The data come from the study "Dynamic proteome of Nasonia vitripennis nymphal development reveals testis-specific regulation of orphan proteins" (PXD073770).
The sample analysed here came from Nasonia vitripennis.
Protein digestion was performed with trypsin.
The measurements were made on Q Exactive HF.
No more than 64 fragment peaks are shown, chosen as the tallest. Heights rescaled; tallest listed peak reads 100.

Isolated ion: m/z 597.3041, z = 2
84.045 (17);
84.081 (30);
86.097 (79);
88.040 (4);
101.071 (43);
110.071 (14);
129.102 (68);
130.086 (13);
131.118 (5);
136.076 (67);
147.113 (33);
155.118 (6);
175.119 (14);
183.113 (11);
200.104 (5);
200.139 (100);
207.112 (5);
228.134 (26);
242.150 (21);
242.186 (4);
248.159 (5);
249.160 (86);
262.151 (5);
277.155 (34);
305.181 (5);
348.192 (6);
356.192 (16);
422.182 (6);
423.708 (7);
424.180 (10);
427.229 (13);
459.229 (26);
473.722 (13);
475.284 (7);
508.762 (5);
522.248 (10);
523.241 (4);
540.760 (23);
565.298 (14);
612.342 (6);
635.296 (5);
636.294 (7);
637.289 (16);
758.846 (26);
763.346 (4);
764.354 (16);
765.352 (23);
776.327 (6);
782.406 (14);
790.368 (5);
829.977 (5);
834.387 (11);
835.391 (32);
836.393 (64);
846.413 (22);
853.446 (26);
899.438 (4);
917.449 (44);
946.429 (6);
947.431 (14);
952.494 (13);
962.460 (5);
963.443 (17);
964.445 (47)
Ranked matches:
#1 LYASM[+15.9949]HGIGTK | 0.99
Modified residues: oxidation on M5
Chemical formula: C52H84N14O16S
Calculated monoisotopic mass: 1192.5910 Da
Matched intensity: 53%
Backbone bonds with an ion: 9 of 10
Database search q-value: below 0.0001
From protein: Annexin (100113651, A0A7M7GD71)
Protein's organism: Nasonia vitripennis
Order not fixed by the main ion series: S4-M5
Interpreted peaks: 84.081 [imm(K-NH3)], 86.097 [imm(L/I)], 110.071 [imm(H)], 129.102 [y1-H2O], 130.086 [y1-NH3], 136.076 [imm(Y)], 147.113 [y1], 228.134 [internal GIG], 248.159 [y2], 249.160 [a2], 277.155 [b2], 305.181 [y3], 348.192 [b3], 423.708 [y8^2+], 427.229 [y9-CH4SO^2+], 459.229 [y9^2+], 473.722 [b9^2+], 475.284 [y5], 508.762 [y10-CH4SO^2+], 540.760 [y10^2+], 565.298 [prec-CH4SO^2+], 612.342 [y6], 776.327 [b7], 846.413 [y8], 853.446 [y9-CH4SO], 899.438 [y9-H2O], 917.449 [y9], 946.429 [b9]